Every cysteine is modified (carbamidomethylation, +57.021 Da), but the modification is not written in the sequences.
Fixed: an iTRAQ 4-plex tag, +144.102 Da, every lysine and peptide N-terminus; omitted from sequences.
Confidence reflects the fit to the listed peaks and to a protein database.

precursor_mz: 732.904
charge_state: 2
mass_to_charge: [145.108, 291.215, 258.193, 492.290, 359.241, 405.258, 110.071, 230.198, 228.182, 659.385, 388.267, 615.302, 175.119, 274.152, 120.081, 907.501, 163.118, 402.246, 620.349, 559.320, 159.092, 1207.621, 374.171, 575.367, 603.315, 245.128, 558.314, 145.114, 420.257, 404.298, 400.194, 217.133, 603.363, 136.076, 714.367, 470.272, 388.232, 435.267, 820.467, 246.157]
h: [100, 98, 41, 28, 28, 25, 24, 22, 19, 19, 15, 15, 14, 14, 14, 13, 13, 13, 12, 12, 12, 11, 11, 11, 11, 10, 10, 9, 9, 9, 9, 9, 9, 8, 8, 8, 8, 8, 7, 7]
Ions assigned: 291.215 [y1 +K]; 405.258 [y2 +N]; 492.290 [y3 +S]; 620.349 [y4 +Q]; 820.467 [y6 +SL]; 907.501 [y7 +S]; 1207.621 [y9 +WN]; 258.193 [b1 +I]; 558.314 [b3 +WN]; 388.232 [y2-NH3]; 714.367 [b5-H2O]; 230.198 [a1]; 159.092 [W immonium]; 145.108 [tag ion]
Sequences that fit: {"IWNSSLQSNK": 0.99}
Molecular formula: C59[13C]6H105N17[15N]2O19; Matched intensity: 55%; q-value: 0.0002; Protein match: Carnitine O-acetyltransferase (Crat, P47934); Organism: Mus musculus; Observed mass: 1463.793 Da; Residues whose order the peaks leave open: W2-N3, S5-L6

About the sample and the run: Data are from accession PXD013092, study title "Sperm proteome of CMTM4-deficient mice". The biological material was derived from Mus musculus. The sample: material: sperm; itraq mix: Cmtm4 knockout and wild type. The peptides come from proteins digested with trypsin. Data acquired on Q Exactive.